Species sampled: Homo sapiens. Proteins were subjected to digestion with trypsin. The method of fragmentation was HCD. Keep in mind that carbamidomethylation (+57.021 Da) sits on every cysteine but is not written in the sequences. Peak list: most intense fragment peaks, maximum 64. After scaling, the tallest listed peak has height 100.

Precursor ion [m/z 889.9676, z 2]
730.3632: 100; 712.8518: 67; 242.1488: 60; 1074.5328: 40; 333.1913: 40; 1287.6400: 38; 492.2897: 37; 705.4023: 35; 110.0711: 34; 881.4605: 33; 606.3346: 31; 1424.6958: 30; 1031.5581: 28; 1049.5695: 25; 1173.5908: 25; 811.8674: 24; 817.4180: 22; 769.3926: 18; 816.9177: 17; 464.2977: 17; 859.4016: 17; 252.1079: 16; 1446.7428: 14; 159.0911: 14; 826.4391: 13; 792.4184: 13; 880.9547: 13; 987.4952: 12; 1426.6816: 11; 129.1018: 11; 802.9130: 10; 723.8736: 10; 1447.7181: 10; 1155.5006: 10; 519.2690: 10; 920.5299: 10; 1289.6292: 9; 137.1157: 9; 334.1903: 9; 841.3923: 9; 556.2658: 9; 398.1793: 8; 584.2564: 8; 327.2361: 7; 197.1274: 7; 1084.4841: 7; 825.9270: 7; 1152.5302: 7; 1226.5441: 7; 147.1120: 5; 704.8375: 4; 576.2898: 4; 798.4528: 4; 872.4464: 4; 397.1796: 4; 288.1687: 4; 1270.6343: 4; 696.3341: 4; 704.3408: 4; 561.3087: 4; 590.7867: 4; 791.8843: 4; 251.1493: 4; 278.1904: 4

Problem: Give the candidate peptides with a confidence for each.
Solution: GALIHNVSKEPGGWWK
Confidence: 99%

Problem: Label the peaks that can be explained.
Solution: 730.36 -> y6 | 712.85 -> y12++ | 242.15 -> b3 | 1074.53 -> y9 | 333.19 -> y2 | 1287.64 -> y11 | 492.29 -> b5 | 705.40 -> b7 | 110.07 -> immonium H | 881.46 -> precursor-NH3++ | 606.33 -> b6 | 1424.70 -> y12 | 1031.56 -> b10-H2O | 1049.57 -> b10 | 1173.59 -> y10 | 817.42 -> y14-NH3++ | 769.39 -> y13++ | 816.92 -> b15++ | 464.30 -> a5 | 859.40 -> y7 | 252.11 -> int HN | 1446.74 -> b14 | 159.09 -> immonium W | 880.95 -> precursor-H2O++ | 987.50 -> y8 | 129.10 -> y1-H2O | 723.87 -> b14++ | 519.27 -> y3 | 920.53 -> b9 | 841.39 -> y7-H2O | 398.18 -> int PGGW | 584.26 -> int PGGWW | 825.93 -> y14++ | 147.11 -> y1 | 704.84 -> y12-NH3++ isotope | 576.29 -> y4 | 704.34 -> y12-NH3++ | 251.15 -> int IH

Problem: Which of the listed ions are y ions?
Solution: y1, y2, y3, y4, y6, y7, y8, y9, y10, y11, y12, y13 and y14.